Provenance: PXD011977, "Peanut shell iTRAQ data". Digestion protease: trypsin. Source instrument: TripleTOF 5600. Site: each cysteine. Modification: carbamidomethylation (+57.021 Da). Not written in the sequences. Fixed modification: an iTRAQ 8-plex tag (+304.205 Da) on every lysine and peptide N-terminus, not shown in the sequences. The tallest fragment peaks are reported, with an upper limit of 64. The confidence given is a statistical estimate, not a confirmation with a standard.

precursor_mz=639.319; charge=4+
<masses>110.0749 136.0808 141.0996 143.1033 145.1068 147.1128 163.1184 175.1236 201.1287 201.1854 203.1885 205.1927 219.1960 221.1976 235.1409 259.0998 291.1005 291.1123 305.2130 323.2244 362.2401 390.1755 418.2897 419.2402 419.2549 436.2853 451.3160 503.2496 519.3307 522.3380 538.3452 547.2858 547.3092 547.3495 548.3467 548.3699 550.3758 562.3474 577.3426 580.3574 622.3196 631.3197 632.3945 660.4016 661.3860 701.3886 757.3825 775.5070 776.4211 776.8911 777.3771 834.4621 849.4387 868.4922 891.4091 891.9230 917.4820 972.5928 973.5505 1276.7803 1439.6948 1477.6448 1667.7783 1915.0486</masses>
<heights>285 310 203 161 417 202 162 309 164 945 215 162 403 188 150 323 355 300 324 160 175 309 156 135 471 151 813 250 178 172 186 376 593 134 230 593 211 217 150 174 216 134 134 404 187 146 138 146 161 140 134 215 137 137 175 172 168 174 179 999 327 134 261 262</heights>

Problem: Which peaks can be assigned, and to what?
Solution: {"451.3160": "y1 +K", "580.3574": "y2 +E", "1439.6948": "y9", "776.8911": "y10²⁺ +L", "1667.7783": "y11 +D", "891.4091": "y12²⁺ +N", "419.2549": "b1 +N", "547.3092": "b2 +Q", "660.4016": "b3 +L", "562.3474": "y2-H2O", "632.3945": "a3", "305.2130": "intact tag"}

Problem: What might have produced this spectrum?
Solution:
- NQLINDLENSRDEEEK | 0.99

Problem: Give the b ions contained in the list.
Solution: b1, b2 and b3.

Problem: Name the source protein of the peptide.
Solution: WEB family protein (Ahy_B03g067580, A0A445A763), residues 441 to 456; number of other genes with the same peptide: 1.

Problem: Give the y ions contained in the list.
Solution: y1, y2, y9, y10, y11 and y12.